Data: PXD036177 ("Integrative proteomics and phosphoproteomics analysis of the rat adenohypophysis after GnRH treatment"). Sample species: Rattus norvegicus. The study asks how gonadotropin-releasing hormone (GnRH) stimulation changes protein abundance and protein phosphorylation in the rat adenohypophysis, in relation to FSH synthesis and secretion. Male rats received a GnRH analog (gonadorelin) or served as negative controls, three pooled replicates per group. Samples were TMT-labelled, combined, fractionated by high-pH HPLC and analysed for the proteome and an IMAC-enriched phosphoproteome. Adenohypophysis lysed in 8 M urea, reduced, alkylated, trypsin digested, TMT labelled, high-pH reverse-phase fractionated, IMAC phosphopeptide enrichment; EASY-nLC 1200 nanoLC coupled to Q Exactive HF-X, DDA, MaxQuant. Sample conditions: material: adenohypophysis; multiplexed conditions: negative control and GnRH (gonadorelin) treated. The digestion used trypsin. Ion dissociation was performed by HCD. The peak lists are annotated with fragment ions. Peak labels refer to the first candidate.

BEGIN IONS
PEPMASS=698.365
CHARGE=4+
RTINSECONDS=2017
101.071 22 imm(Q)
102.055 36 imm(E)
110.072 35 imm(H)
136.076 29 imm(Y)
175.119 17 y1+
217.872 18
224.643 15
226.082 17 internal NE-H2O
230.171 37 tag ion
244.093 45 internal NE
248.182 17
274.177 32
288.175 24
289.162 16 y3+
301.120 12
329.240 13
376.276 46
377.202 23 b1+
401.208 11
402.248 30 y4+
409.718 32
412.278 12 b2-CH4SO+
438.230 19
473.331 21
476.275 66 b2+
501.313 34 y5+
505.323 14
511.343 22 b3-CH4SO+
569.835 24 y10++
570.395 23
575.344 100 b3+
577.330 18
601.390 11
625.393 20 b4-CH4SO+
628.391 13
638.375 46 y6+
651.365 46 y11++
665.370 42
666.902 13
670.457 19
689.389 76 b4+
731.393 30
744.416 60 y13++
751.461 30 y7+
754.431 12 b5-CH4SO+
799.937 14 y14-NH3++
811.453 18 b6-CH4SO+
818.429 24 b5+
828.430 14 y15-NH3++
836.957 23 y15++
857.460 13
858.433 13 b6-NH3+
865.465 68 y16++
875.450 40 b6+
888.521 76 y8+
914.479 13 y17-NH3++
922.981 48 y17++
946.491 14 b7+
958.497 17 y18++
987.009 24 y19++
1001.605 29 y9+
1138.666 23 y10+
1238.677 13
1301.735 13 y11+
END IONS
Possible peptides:
#1 [TMT6plex]-M[Oxidation]VVNEGADGGQSVYHIHLHVLGGR, probability 99%
Formula: C118[13C]4H193N36[15N]O36S
Matched intensity: 74%
Bonds covered: 20 of 23
Source protein: Adenosine 5'-monophosphoramidase HINT1 (Hint1, P62959)
Stretches of unproven order: G10-Q11, S12-V13